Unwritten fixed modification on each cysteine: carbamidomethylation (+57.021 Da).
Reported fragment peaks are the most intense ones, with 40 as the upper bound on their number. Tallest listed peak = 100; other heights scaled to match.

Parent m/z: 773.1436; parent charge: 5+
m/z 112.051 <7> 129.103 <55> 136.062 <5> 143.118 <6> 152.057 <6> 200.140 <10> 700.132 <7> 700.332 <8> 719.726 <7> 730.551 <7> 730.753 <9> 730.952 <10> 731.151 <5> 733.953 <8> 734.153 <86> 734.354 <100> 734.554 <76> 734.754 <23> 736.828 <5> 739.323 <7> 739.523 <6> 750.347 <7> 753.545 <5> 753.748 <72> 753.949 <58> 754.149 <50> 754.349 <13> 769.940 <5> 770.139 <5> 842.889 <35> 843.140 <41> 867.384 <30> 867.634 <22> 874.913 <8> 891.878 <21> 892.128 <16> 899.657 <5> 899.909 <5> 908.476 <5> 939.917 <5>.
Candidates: none found
Precursor neutral mass: 3860.682 Da

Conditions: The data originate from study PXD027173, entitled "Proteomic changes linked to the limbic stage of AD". Sample from Homo sapiens. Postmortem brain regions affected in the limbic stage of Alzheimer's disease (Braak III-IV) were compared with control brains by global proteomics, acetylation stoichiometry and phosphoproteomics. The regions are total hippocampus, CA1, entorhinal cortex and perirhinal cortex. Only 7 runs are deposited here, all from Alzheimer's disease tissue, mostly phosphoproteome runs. The protease here was trypsin. The peptide ions were fragmented by HCD; the mass spectrometer was Q Exactive HF.